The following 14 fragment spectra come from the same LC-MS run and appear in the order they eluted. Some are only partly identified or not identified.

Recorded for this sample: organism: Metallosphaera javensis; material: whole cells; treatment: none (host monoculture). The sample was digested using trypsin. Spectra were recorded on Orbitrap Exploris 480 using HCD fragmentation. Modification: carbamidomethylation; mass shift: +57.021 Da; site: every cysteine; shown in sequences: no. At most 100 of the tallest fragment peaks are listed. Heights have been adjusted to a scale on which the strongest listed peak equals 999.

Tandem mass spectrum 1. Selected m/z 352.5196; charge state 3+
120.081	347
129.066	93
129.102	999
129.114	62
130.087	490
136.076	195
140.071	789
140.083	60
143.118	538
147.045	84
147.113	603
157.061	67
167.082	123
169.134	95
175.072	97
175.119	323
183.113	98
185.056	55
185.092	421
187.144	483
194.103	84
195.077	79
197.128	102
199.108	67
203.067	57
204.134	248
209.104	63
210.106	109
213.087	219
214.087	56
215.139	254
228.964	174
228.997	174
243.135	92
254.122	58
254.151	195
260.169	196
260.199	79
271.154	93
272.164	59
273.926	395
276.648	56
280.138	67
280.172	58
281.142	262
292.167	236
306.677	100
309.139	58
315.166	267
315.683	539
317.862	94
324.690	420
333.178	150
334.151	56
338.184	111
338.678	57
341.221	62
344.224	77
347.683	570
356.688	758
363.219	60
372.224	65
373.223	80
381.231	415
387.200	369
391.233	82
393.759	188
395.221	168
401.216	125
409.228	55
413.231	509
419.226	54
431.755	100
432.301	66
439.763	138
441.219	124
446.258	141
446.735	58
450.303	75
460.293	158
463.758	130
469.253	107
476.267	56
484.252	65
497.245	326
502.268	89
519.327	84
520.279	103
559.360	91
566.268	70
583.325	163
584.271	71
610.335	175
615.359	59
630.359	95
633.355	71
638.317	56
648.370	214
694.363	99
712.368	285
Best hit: ETIEK(me)FM(ox)K
Probability correct: 0.90
Fragment assignments:
120.08  imm. F
129.10  y1-H2O
130.09  y1-NH3
147.11  y1
213.09  b2-H2O
260.17  y4-CH4SO 2+
292.17  y4 2+
324.69  y5-CH4SO 2+
347.68  y5-H2O 2+
356.69  y5 2+
381.23  y6-CH4SO 2+
401.22  internal-EK(me)F-H2O
413.23  y6 2+
419.23  internal-EK(me)F
431.76  y7-CH4SO 2+
441.22  y3
463.76  y7 2+
519.33  y4-CH4SO
566.27  internal-EK(me)FM(ox)
583.33  y4
648.37  y5-CH4SO
694.36  y5-H2O
712.37  y5

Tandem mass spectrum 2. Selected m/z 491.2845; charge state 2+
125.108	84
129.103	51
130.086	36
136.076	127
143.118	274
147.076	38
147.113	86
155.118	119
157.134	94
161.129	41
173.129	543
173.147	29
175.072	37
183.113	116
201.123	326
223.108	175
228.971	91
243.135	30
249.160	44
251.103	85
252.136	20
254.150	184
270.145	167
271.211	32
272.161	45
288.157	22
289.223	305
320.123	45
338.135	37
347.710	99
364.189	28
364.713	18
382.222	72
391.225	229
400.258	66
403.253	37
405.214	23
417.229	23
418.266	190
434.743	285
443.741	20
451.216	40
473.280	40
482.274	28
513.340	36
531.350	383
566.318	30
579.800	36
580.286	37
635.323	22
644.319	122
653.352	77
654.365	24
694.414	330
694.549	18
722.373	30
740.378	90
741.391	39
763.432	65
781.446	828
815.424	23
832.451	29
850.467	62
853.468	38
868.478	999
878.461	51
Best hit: LSSYLEK(me)K
Probability correct: 0.90
Fragment assignments:
129.10  y1-H2O
130.09  y1-NH3
136.08  imm. Y
147.08  internal-SS-CO
147.11  y1
173.13  a2
175.07  internal-SS
183.11  b2-H2O
201.12  b2
223.11  internal-SY-CO
243.14  internal-LE
251.10  internal-SY
254.15  internal-EK(me)-H2O
270.15  b3-H2O
271.21  y2-H2O
272.16  internal-EK(me)
288.16  b3
289.22  y2
320.12  internal-SSY-H2O
338.14  internal-SSY
347.71  y5 2+
364.19  internal-SYL
382.22  y6-H2O 2+
391.23  y6 2+
400.26  y3-H2O
418.27  y3
434.74  y7 2+
451.22  b4
513.34  y4-H2O
531.35  y4
694.41  y5
763.43  y6-H2O
781.45  y6
850.47  y7-H2O
868.48  y7

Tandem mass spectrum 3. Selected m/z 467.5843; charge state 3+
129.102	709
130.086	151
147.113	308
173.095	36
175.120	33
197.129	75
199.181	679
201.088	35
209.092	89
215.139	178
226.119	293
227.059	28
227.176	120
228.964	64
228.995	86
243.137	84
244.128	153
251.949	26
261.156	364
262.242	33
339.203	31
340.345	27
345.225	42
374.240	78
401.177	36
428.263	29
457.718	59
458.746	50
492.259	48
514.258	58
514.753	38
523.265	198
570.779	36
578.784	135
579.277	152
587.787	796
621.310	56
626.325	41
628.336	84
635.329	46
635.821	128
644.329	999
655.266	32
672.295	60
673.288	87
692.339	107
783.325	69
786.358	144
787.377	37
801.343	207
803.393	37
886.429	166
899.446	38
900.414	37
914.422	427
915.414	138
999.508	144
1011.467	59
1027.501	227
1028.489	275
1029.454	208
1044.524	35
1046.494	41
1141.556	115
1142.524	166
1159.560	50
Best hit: not identified

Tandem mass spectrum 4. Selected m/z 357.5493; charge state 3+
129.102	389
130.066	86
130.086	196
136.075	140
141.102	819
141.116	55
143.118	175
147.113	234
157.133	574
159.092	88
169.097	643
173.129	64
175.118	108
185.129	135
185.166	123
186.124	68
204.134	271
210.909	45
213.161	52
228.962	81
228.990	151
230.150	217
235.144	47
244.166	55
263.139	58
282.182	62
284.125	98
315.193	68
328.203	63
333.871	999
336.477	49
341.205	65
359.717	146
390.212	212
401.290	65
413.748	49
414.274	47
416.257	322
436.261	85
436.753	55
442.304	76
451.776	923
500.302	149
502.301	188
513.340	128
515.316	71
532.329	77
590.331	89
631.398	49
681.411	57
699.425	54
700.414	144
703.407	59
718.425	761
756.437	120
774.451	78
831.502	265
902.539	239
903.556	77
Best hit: APAISK(me)VWGK
Probability correct: 0.85
Next best: anything else (prob. 0.15)
Fragment assignments:
129.10  y1-H2O
130.09  y1-NH3
141.10  a2
147.11  y1
157.13  internal-AI-CO
159.09  imm. W
169.10  b2
185.13  internal-AI
186.12  y2-H2O
204.13  y2
230.15  internal-SK(me)
282.18  internal-PAI
333.87  y9 3+
359.72  y6 2+
390.21  y3
416.26  y7 2+
442.30  internal-ISK(me)V
451.78  y8 2+
500.30  y9 2+
631.40  y5
700.41  y6-H2O
718.43  y6
831.50  y7
902.54  y8

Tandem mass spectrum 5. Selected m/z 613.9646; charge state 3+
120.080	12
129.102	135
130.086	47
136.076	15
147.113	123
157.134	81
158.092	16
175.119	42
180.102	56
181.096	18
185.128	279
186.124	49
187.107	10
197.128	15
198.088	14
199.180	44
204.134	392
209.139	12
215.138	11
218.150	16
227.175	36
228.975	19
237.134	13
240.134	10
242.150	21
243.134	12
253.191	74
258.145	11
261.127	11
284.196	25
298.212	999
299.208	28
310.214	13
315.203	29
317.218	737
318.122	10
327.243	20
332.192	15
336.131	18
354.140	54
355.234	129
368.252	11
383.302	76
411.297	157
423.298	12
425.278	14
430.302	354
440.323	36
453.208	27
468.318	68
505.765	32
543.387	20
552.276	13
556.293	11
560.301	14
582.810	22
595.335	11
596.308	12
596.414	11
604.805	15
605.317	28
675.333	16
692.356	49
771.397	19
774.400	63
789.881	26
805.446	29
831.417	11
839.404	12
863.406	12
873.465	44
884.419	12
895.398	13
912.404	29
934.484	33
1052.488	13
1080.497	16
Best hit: LMNSSDEKEISSEITR with an M+1 precursor
Probability correct: 0.80
Next best: anything else (prob. 0.20)
Fragment assignments:
158.09  y1-NH3
175.12  y1
186.12  y3-H2O 2+
453.21  b8 2+
596.31  y10 2+
605.32  y5
675.33  y6-NH3
692.36  y6
805.45  y7
863.41  y15 2+
934.48  y8

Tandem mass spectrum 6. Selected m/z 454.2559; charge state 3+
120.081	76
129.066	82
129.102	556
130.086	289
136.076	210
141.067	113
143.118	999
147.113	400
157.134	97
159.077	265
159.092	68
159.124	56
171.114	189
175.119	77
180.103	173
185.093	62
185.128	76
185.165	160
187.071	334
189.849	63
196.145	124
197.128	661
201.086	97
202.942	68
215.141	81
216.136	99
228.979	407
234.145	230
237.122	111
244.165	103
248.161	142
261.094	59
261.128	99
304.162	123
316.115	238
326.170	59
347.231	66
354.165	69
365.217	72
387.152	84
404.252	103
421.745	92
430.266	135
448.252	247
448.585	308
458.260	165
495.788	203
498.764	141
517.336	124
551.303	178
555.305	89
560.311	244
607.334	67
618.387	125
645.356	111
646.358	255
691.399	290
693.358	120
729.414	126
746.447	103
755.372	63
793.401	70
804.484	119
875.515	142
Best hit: QLEMIQK(me)EISK
Probability correct: 0.80
Next best: QLEMIQKE(me)ISK (prob. 0.10)
The peaks do not settle the modification site.
Fragment assignments for the first candidate:
129.10  y1-H2O
130.09  y1-NH3
147.11  y1
216.14  y2-H2O
234.15  y2
347.23  y3
354.17  b3-NH3
365.22  y6-NH3 2+
430.27  y7 2+
448.25  precursor-H2O 3+
448.59  precursor-NH3 3+
458.26  y4-H2O
495.79  y8 2+
498.76  b8-H2O 2+
551.30  y9-H2O 2+
555.31  b9-H2O 2+
560.31  y9 2+
618.39  y5
729.41  y6-NH3
746.45  y6

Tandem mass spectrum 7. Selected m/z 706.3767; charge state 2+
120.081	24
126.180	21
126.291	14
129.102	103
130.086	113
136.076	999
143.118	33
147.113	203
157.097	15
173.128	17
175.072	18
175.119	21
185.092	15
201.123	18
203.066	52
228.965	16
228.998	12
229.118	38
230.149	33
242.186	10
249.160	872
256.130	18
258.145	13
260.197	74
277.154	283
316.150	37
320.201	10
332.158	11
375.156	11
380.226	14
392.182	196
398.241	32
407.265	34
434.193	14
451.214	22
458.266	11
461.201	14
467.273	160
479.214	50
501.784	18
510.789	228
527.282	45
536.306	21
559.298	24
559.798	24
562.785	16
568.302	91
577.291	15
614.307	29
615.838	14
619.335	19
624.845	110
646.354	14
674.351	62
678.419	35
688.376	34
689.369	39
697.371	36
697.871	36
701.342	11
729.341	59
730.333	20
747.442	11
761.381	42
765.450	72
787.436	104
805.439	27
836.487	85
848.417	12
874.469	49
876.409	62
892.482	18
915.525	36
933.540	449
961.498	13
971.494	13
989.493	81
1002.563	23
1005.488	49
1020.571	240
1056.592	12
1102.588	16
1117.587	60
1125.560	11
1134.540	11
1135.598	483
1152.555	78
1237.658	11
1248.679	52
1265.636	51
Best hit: YLDSPASK(me)EFLK
Probability correct: 0.85
Next best: anything else (prob. 0.15)
Fragment assignments:
120.08  imm. F
129.10  y1-H2O
130.09  y1-NH3
136.08  imm. Y
147.11  y1
157.10  internal-SP-CO
175.07  internal-DS-CO
185.09  internal-SP
201.12  internal-LD-CO
203.07  internal-DS
229.12  internal-LD
230.15  internal-SK(me)
242.19  y2-H2O
249.16  a2
256.13  internal-SPA
260.20  y2
277.15  b2
316.15  internal-LDS
392.18  b3
398.24  internal-PASK(me)
407.27  y3
458.27  y8-H2O 2+
461.20  b4-H2O
467.27  y8 2+
479.21  b4
501.78  y9-H2O 2+
510.79  y9 2+
527.28  internal-PASK(me)E
536.31  y4
559.30  y10-H2O 2+
559.80  y10-H2O 2+ 13C
568.30  y10 2+
615.84  y11-H2O 2+
624.85  y11 2+
674.35  internal-PASK(me)EF
678.42  y5
697.37  precursor-H2O 2+
697.87  precursor-H2O 2+ 13C
747.44  y6-H2O
765.45  y6
836.49  y7
915.53  y8-H2O
933.54  y8
1002.56  y9-H2O
1005.49  b9
1020.57  y9
1117.59  y10-H2O
1134.54  b10-H2O
1135.60  y10
1152.56  b10
1248.68  y11
1265.64  b11

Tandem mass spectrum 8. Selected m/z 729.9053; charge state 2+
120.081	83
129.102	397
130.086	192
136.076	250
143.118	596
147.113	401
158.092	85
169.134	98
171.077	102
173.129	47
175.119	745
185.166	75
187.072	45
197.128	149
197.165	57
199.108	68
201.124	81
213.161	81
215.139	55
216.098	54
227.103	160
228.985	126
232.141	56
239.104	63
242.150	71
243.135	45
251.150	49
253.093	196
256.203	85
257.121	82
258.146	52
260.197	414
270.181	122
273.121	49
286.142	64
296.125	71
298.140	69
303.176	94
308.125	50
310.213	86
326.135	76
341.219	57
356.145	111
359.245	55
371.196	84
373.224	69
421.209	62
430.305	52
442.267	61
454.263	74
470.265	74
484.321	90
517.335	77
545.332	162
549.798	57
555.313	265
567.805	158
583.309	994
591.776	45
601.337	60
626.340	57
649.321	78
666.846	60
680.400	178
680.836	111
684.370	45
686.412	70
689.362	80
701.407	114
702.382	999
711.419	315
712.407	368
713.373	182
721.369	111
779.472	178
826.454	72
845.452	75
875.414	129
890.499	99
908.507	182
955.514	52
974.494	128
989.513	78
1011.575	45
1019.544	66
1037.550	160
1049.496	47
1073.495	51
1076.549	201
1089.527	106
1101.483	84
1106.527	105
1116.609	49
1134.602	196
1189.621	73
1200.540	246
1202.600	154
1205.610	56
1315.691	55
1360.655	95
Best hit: KILEEASAIAEQR with an M+1 precursor
Probability correct: 0.40
Next best: anything else (prob. 0.60)
Fragment assignments:
158.09  y1-NH3
175.12  y1
303.18  y2
484.32  b4
845.45  y8
974.49  y9

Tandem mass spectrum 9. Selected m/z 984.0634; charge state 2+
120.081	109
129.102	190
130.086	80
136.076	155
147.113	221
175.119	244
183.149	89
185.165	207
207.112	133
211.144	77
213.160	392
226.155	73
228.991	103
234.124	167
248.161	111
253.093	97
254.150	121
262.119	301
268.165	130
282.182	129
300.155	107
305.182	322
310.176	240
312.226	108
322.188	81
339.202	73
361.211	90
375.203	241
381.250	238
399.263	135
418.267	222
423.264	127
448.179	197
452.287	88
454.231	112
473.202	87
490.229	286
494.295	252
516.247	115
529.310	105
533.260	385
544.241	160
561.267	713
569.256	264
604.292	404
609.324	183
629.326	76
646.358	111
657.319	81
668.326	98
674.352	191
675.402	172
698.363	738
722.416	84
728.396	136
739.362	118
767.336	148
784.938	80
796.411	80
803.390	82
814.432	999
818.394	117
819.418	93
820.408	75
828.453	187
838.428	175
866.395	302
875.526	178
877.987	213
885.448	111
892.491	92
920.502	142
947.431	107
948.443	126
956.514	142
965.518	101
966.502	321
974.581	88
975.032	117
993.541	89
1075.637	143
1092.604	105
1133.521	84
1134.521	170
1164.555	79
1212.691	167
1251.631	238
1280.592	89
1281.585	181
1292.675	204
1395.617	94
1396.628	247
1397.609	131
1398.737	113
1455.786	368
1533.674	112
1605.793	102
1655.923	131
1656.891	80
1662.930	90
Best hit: IVVSIGGEHTVTVGTVIGAR with an M+2 precursor
Probability correct: 0.70
Next best: anything else (prob. 0.30)
Fragment assignments:
175.12  y1
185.17  a2
213.16  b2
312.23  b3
381.25  b4-H2O
399.26  b4
892.49  b9
993.54  b10
1092.60  b11
1662.93  b17

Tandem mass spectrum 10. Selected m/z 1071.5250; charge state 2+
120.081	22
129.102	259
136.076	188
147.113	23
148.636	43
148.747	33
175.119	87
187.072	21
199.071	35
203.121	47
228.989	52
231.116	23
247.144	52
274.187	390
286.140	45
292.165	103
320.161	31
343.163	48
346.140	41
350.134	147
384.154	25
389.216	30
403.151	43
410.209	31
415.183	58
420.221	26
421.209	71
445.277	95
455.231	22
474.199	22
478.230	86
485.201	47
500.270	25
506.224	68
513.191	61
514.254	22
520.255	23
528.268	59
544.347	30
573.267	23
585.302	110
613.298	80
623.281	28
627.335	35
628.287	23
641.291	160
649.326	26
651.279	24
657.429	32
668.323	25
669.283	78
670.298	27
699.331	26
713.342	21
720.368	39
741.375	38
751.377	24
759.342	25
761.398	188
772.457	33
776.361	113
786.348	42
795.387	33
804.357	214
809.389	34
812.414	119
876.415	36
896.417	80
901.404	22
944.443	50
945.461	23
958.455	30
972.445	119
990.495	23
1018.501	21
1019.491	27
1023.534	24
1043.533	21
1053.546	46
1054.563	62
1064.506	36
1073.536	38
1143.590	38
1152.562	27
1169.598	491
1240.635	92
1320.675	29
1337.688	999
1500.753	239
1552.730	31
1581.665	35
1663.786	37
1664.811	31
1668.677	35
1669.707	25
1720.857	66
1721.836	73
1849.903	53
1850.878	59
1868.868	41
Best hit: YKEGYYPAPPVDQLMDVR with an M+1 precursor
Probability correct: 0.99
Fragment assignments:
136.08  imm. Y
175.12  y1
187.07  internal-EG
274.19  y2
292.17  b2
343.16  internal-VDQ
350.13  internal-EGY
384.15  internal-GYY
389.22  y3
421.21  b3
478.23  b4
520.26  y4
528.27  y9-NH3 2+
585.30  y10 2+
613.30  a5
623.28  b5-H2O
641.29  b5
761.40  y6
776.36  a6
786.35  b6-H2O
804.36  b6
901.40  b7
972.45  b8
1152.56  y10-NH3
1169.60  y10
1240.64  y11
1337.69  y12
1500.75  y13

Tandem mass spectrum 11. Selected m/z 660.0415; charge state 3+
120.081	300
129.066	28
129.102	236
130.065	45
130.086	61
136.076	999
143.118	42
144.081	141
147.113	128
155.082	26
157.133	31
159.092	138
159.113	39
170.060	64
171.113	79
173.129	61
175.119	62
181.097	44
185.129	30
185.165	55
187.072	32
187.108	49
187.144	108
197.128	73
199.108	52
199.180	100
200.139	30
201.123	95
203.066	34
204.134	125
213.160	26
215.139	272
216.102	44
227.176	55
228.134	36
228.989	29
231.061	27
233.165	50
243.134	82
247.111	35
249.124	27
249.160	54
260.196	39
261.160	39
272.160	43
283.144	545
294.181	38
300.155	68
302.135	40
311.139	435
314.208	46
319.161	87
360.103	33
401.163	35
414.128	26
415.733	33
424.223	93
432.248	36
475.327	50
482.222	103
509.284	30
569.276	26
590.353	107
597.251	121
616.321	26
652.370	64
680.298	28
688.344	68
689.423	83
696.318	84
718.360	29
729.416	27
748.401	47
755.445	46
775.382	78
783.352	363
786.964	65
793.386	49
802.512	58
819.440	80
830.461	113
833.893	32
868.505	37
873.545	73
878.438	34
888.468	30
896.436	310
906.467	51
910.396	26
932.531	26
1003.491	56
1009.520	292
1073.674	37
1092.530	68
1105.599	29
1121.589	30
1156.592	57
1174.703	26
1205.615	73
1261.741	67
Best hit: EIYPTLSTSLALVN(deam)SLKK
Probability correct: 0.98
Fragment assignments:
129.10  y1-H2O
130.09  y1-NH3
136.08  imm. Y
147.11  y1
215.14  a2
243.13  b2
272.16  internal-SLA
302.14  internal-VN(deam)S
475.33  y4
590.35  y5
689.42  y6
786.96  y15 2+
802.51  y7
868.51  y16 2+
873.55  y8
1073.67  y10
1105.60  b10
1174.70  y11
1261.74  y12

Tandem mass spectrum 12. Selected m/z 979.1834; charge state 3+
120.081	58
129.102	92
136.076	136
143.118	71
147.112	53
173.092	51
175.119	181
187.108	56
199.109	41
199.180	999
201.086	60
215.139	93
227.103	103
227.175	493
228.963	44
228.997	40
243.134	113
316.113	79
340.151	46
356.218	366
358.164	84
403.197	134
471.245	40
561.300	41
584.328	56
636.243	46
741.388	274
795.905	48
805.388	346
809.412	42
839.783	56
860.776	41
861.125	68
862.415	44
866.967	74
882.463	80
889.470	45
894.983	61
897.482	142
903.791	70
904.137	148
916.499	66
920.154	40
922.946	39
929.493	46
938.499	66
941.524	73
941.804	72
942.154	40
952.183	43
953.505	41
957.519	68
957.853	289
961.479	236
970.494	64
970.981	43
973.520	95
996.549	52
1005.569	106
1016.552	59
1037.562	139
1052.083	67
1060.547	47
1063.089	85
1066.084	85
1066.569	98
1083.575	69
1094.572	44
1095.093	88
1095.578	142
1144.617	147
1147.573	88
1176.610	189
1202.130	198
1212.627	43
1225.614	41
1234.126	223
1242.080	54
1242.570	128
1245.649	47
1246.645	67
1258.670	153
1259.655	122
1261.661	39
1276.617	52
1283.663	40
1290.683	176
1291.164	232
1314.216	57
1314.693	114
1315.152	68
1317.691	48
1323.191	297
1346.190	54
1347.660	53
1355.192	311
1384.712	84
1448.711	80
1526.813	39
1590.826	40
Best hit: LIELDYDEIVK(me)K(me)TAESVGVPM(ox)SVAER
Probability correct: 0.85
Next best: anything else (prob. 0.15)
Fragment assignments:
136.08  imm. Y
173.09  internal-TA
175.12  y1
187.11  internal-SV
199.18  a2
201.09  internal-AE
215.14  internal-IE-CO
227.18  b2
243.13  internal-IE
340.15  internal-ELD-H2O
356.22  b3
358.16  internal-ELD
403.20  y7 2+
471.25  internal-IELD
561.30  y5
584.33  b5
741.39  y7-CH4SO
795.91  y15 2+
805.39  y7
860.78  y23 3+
862.42  b7
866.97  y16 2+
894.98  b15 2+
897.48  y9-CH4SO
903.79  y24 3+
916.50  y17 2+
929.49  b16-H2O 2+
938.50  b16 2+
957.85  precursor-CH4SO 3+
961.48  y9
973.52  precursor-NH3 3+
996.55  y10-CH4SO
1005.57  y19-CH4SO 2+
1016.55  b18 2+
1037.56  y19 2+
1060.55  y10
1066.08  b19 2+
1083.58  y11-CH4SO
1095.09  y20 2+
1144.62  y21-CH4SO 2+
1147.57  y11
1176.61  y21 2+
1202.13  y22-CH4SO 2+
1212.63  y12-CH4SO
1225.61  y22-NH3 2+
1234.13  y22 2+
1258.67  y23-CH4SO 2+
1276.62  y12
1283.66  y13-CH4SO
1290.68  y23 2+
1323.19  y24-CH4SO 2+
1346.19  y24-H2O 2+
1347.66  y13
1355.19  y24 2+
1384.71  y14-CH4SO
1448.71  y14
1526.81  y15-CH4SO
1590.83  y15

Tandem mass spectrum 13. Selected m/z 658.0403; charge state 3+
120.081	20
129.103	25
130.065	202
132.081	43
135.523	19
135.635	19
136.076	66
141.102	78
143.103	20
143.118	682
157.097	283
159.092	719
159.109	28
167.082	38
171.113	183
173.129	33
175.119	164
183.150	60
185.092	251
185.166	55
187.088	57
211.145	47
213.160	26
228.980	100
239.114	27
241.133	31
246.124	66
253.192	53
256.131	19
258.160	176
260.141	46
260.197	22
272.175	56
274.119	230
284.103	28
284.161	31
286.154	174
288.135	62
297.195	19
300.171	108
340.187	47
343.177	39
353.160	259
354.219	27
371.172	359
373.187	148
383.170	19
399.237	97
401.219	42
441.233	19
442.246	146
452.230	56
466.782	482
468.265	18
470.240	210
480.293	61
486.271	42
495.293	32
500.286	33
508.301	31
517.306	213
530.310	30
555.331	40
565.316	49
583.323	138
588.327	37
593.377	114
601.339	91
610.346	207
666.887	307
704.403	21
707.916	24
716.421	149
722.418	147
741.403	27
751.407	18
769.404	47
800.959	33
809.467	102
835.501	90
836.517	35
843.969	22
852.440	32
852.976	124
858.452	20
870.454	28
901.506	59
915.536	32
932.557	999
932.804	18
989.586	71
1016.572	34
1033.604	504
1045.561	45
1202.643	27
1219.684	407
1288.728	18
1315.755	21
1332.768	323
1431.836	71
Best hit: AVPSWVLWTPLEIYK(me)R
Probability correct: 0.90
Fragment assignments:
136.08  imm. Y
143.12  a2
157.10  internal-PS-CO
159.09  imm. W
167.08  internal-PS-H2O
171.11  b2
175.12  y1
183.15  internal-PL-CO
185.09  internal-PS
185.17  internal-VL-CO
211.15  internal-PL
213.16  internal-VL
246.12  internal-SW-CO
258.16  internal-WV-CO
260.14  internal-WT-CO
272.18  internal-LW-CO
274.12  internal-SW
284.16  internal-VPS
286.15  internal-WV
288.14  internal-WT
297.20  y4 2+
300.17  internal-LW
340.19  internal-PLE
353.16  internal-PSW-H2O
371.17  internal-PSW
373.19  internal-SWV
399.24  internal-WVL
401.22  internal-LWT
441.23  internal-TPLE
466.78  y7 2+
470.24  internal-VPSW
480.29  y3
486.27  internal-SWVL
500.29  internal-VLWT
508.30  y8-H2O 2+
517.31  y8 2+
583.32  internal-PSWVL
593.38  y4
601.34  y9-H2O 2+
610.35  y9 2+
666.89  y10 2+
704.40  y5-H2O
716.42  y11 2+
722.42  y5
769.40  internal-PSWVLW
809.47  y12 2+
835.50  y6
843.97  y13-H2O 2+
852.98  y13 2+
901.51  y14 2+
915.54  y7-NH3
932.56  y7
1016.57  y8-NH3
1033.60  y8
1219.68  y9
1332.77  y10
1431.84  y11

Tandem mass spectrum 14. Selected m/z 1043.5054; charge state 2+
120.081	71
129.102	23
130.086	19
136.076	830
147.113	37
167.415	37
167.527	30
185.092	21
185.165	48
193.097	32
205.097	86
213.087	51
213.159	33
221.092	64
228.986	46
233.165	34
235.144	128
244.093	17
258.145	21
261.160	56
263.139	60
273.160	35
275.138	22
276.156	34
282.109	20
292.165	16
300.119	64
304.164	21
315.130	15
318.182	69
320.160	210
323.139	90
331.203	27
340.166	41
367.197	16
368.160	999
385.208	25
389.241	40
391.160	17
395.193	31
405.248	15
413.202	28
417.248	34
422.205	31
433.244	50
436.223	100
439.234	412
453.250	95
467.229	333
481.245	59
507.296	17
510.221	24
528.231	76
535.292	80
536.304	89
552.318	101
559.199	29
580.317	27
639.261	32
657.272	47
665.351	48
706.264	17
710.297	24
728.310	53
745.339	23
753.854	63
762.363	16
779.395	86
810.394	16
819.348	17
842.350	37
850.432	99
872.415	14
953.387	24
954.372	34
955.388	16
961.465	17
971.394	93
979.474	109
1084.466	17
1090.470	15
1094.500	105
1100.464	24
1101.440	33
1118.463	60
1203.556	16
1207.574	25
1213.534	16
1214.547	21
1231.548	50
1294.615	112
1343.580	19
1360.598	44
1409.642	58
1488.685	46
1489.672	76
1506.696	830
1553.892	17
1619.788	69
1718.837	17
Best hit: no confident match